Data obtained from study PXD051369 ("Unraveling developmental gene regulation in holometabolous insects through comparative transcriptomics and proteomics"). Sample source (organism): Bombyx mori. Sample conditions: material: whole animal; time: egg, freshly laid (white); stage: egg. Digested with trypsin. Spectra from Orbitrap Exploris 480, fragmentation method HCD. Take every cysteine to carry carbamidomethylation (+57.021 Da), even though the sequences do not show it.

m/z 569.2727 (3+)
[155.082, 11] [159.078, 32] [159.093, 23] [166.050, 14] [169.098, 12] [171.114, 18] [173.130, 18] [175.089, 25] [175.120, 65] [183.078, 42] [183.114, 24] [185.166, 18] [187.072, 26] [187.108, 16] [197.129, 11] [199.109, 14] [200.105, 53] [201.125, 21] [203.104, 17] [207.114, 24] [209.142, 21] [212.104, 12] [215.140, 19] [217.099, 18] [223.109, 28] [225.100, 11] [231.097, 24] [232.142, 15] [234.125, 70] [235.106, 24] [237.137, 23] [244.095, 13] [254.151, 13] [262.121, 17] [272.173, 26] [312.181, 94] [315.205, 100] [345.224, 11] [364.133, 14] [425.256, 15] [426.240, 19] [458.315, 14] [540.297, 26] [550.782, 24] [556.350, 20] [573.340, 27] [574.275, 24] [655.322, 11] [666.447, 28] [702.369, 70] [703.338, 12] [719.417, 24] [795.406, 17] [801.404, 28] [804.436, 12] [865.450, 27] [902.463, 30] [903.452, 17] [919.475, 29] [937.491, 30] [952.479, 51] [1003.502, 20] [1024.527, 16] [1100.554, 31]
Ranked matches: {"NFTENPTTVQFDHR": "very high"}
Modifications: none
Elemental formula: C74H108N22O25
Calculated mass: 1704.7856 Da
Precursor mass error: +6.2 ppm
Share of listed intensity explained: 24%
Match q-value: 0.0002
Precursor neutral mass: 1704.796 Da
Stretches of unproven order: N1-F2, T3-N5, V9-Q10, F11-D12
Ion assignments:
mz,ion
175.120,y1 +R
312.181,y2 +H
574.275,y4 +FD
801.404,y6 +VQ
902.463,y7 +T
1003.502,y8 +T
1100.554,y9 +P
550.782,y9^2+
262.121,b2 +NF
234.125,a2